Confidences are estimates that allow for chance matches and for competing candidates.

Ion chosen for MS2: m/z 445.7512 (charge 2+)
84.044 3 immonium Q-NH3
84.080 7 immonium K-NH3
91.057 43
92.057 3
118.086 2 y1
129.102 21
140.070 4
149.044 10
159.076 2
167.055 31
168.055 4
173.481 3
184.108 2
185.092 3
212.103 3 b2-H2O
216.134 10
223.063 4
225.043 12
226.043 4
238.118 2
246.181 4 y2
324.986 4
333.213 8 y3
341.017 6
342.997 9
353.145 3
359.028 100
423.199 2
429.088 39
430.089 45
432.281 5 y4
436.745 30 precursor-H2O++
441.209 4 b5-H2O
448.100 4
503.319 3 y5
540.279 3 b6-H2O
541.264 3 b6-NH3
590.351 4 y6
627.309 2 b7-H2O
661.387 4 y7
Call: QTASAVSKV (very high, 99%)
Mods: none
Elemental formula: C37H67N11O14
Calculated mass: 889.4869 Da
Error: +1.1 ppm
Bonds covered: 7 of 8
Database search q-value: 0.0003
Source protein: Arf-GAP domain and FG repeat-containing protein 1 (AGFG1, P52594)
Location: 306-314
Species: Homo sapiens
Stretches of unproven order: Q1-T2

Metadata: The sample was obtained from Homo sapiens. Sample details: run type: fraction series; strain: SK-N-MC expressing HLA-A*02:01; material: cells; health: Ewing sarcoma; treatment: interferon gamma; dose: 100 IU/mL; time: 24 h; extract: HLA class I peptides (bb7.2 immunoprecipitation); fraction: 9. Undigested sample; no protease applied. Spectra from Orbitrap Fusion, fragmentation method HCD.